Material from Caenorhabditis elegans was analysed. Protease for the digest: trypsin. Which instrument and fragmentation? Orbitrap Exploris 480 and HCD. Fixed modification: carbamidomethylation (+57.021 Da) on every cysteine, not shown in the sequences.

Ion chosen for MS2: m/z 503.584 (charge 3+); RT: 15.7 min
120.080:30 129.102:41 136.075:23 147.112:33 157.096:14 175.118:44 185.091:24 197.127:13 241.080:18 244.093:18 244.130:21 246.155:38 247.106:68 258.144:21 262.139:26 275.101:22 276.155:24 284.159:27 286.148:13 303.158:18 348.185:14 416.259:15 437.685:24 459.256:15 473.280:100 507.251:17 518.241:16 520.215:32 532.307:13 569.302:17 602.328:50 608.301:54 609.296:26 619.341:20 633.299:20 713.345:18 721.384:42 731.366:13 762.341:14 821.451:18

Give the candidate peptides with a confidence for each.
SRM[Oxidation]EIEQSALNSK, probability 0.99

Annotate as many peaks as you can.
129.102: y1-H2O; 147.112: y1; 520.215: b4; 258.144: y5-NH3^2; 619.341: y6; 633.299: b5; 569.302: b5-CH4SO; 762.341: b6; 348.185: y3; 532.307: y5